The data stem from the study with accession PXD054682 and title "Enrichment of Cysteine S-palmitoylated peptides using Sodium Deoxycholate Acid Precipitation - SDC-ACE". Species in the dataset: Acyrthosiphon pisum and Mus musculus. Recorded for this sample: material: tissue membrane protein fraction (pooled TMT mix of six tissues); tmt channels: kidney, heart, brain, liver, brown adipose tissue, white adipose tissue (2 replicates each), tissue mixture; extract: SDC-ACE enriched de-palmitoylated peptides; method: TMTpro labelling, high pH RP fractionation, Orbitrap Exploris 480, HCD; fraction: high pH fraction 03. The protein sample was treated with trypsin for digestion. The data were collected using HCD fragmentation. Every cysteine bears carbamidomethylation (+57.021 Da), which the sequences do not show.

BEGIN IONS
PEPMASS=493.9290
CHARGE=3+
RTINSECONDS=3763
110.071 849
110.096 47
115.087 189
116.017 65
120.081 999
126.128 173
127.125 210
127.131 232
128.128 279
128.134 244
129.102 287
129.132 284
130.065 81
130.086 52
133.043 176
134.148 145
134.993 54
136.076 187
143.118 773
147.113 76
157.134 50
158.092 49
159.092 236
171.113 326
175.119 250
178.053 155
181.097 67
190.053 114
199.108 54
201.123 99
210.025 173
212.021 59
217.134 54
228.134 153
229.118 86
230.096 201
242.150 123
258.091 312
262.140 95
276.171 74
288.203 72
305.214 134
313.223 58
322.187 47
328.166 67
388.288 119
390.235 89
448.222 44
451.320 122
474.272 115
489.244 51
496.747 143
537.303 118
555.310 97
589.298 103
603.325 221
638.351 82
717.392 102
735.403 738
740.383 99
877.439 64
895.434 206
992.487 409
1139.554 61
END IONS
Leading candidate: VAGIFPCPTFKDK
Assignment confidence: very strong
Modified residues: only the fixed ones; Mass error: +4.0 ppm; Bond coverage: 11 of 12; From protein: Putative lipid scramblase CLPTM1 (Clptm1, Q8VBZ3); Taxon: Mus musculus
Ions assigned: 120.081 is imm(F) | 129.102 is y1-H2O | 130.086 is y1-NH3 | 133.043 is imm(C(cam)) | 143.118 is a2 | 147.113 is y1 | 171.113 is b2 | 228.134 is b3 | 242.150 is internal AGI | 262.140 is y2 | 390.235 is y3 | 448.222 is y7(2+) | 474.272 is internal PTFK | 496.747 is y8(2+) | 537.303 is y4 | 589.298 is internal PTFKD | 638.351 is y5 | 717.392 is y6-H2O | 735.403 is y6 | 740.383 is precursor(2+) | 895.434 is y7 | 992.487 is y8 | 1139.554 is y9